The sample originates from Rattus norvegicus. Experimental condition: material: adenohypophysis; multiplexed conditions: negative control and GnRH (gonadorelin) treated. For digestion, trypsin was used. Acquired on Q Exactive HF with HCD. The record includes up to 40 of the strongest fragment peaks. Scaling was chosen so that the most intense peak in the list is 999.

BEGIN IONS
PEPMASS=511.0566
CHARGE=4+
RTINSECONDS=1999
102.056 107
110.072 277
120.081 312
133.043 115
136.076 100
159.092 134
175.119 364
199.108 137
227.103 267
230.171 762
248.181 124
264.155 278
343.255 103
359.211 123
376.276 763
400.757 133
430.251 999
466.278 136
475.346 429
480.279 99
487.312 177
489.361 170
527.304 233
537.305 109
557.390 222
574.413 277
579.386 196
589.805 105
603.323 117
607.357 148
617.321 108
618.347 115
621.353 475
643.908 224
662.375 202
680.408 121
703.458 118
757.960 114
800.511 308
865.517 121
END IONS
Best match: [+229.1629]-EAPPMEK[+229.1629]PEVVK[+229.1629], probability 99%
Mods: a TMT 6/10/11-plex tag on the N-terminus, a TMT 6/10/11-plex tag on K7 and a TMT 6/10/11-plex tag on K12; Explained intensity: 66%; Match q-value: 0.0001; Order not shown by the fragments: P4-M5
Fragment ions: 376.276 [y1 +K[+229.1629]], 475.346 [y2 +V], 574.413 [y3 +V], 703.458 [y4 +E], 800.511 [y5 +P], 400.757 [y5(2+)], 579.386 [y6(2+) +K[+229.1629]], 643.908 [y7(2+) +E], 757.960 [y9(2+) +PM], 359.211 [b1 +[+229.1629]-E], 430.251 [b2 +A], 527.304 [b3 +P], 621.353 [b7(2+)], 557.390 [y3-NH3], 199.108 [PE-CO internal], 227.103 [PE internal], 487.312 [EK[+229.1629] internal], 618.347 [MEK[+229.1629] internal], 102.056 [E immonium], 230.171 [cleaved tag]